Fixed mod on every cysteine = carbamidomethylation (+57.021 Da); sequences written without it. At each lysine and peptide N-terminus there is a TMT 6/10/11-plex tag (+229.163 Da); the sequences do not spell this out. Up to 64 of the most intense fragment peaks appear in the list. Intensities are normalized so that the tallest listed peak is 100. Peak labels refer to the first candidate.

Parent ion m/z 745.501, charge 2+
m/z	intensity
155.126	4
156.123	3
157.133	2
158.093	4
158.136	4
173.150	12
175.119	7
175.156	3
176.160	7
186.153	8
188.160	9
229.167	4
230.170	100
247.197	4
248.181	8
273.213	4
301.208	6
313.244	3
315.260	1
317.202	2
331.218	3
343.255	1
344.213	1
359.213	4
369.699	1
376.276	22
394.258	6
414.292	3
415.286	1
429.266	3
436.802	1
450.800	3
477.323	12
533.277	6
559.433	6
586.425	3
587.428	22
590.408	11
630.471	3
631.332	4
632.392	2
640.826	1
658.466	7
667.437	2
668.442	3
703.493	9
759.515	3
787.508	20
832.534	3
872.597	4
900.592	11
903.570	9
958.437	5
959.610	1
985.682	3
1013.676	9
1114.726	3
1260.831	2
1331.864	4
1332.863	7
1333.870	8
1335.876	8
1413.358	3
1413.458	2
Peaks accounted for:
376.28 → y1 +K
477.32 → y2 +T
590.41 → y3 +L
703.49 → y4 +I
832.53 → y5 +E
903.57 → y6 +A
587.43 → b1 +K
658.47 → b2 +A
787.51 → b3 +E
900.59 → b4 +I
450.80 → b4^2
1013.68 → b5 +L
1114.73 → b6 +T
559.43 → a1
630.47 → a2
759.52 → a3
872.60 → a4
985.68 → a5
230.17 → intact tag
Call: KAEILTK [0.99]
Modifications: only the fixed ones
Calculated monoisotopic mass: 1488.9848 Da
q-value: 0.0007
Residues the ladder does not order: none

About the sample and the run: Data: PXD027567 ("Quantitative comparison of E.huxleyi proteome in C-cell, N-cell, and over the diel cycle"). Sample from Emiliania huxleyi. Proteins were cut into peptides with trypsin. Spectra from Q Exactive HF, fragmentation method HCD.